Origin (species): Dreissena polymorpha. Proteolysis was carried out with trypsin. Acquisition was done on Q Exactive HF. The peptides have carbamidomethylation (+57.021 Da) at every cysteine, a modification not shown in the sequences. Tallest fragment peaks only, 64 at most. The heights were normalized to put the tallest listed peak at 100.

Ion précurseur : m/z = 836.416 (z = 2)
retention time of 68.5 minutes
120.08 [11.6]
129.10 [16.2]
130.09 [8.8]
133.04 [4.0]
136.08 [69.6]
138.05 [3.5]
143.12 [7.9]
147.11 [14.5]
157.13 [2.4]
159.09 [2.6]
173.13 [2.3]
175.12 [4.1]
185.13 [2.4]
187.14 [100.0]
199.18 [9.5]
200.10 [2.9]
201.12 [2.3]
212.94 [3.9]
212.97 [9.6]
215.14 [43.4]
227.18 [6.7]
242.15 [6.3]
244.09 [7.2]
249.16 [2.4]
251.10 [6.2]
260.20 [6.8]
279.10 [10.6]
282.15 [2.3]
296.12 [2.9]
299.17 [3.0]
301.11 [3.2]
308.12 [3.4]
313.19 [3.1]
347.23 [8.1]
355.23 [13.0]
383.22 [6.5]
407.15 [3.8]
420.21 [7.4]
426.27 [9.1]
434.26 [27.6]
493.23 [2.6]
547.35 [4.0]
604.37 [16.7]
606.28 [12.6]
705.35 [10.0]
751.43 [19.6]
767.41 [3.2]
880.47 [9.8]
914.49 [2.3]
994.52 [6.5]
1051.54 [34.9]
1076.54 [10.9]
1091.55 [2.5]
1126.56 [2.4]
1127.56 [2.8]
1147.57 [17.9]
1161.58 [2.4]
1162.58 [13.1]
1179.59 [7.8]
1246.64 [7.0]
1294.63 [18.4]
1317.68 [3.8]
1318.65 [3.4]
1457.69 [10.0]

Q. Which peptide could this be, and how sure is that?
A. TLYDQGNEFGISSIK 99%

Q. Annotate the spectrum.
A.
120.08: imm F
129.10: y1-H2O
130.09: y1-NH3
136.08: imm Y
147.11: y1
173.13: int(IS-CO)
187.14: a2
201.12: int(IS)
215.14: b2
244.09: int(DQ)
251.10: int(YD-CO)
260.20: y2
279.10: int(YD)
301.11: int(DQG)
347.23: y3
407.15: int(YDQ)
434.26: y4
493.23: b4
547.35: y5
604.37: y6
751.43: y7
880.47: y8
994.52: y9
1051.54: y10
1161.58: y11-H2O
1162.58: y11-NH3
1179.59: y11
1294.63: y12
1457.69: y13
Likely co-fragmented peptide: LLQAVASNGIVWSGEK/2 at m/z 836.46, with b2 227.18, b3 355.23, y4 420.21, b4 426.27, y5 606.28, y6 705.35, y10 1076.54, y11 1147.57, y12 1246.64, y13 1317.68